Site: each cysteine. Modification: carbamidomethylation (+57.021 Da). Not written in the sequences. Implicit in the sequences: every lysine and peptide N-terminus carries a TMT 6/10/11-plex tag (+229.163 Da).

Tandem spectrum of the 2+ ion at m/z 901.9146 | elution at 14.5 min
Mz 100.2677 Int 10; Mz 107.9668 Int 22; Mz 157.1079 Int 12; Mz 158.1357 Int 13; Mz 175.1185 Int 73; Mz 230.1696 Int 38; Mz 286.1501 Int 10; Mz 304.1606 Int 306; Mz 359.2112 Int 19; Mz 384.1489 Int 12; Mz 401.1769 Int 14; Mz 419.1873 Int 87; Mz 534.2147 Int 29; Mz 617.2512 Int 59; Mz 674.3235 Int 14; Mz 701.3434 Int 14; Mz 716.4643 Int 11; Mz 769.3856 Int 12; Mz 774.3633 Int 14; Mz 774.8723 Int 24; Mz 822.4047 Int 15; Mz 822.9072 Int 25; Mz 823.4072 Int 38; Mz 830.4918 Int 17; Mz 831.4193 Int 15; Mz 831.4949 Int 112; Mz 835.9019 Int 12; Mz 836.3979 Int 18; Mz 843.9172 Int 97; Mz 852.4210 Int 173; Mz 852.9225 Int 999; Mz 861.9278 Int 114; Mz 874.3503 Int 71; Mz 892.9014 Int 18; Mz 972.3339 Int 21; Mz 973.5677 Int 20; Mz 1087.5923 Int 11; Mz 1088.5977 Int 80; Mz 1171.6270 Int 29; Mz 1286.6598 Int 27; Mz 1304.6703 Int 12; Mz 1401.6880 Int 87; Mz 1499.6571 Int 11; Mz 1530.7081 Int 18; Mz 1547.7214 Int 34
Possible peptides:
* EKDAADT[Phospho]DDER [0.99]
PTMs: phosphorylation on T7
Theoretical neutral mass: 1801.8137 Da
Precursor mass error: +0.5 ppm
Intensity explained: 75%
Bonds covered: 9 of 10
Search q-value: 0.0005
From protein: 60S ribosomal export protein NMD3 (nmd3, Q5BLF0)
Location: 427-437
Measured neutral mass: 1801.815 Da
Order not fixed by the main ion series: none
Fragment ions: 157.1079 -> y(1)-H2O | 175.1185 -> y(1) | 230.1696 -> intact tag | 286.1501 -> y(2)-H2O | 304.1606 -> y(2) | 359.2112 -> b(1) | 401.1769 -> y(3)-H2O | 419.1873 -> y(3) | 534.2147 -> y(4) | 617.2512 -> y(5)-H3PO4 | 701.3434 -> b(9)-H3PO4++ | 716.4643 -> b(2) | 831.4949 -> b(3) | 852.9225 -> parent-H3PO4++ | 874.3503 -> y(8)-H3PO4 | 892.9014 -> parent-H2O++ | 972.3339 -> y(8) | 973.5677 -> b(5) | 1088.5977 -> b(6) | 1171.6270 -> b(7)-H3PO4 | 1286.6598 -> b(8)-H3PO4 | 1401.6880 -> b(9)-H3PO4 | 1499.6571 -> b(9)

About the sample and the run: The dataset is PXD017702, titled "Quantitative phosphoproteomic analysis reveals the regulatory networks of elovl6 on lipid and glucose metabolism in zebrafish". The sample is from Danio rerio. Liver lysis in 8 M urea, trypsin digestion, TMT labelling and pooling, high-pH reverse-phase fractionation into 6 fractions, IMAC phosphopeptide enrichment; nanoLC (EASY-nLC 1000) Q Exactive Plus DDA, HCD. Experimental condition: material: liver; extract: IMAC phosphopeptide enrichment; tmt mix: wild type and elovl6 knockout livers. Cleavage enzyme: trypsin. MS instrument: Q Exactive Plus | fragmentation: HCD.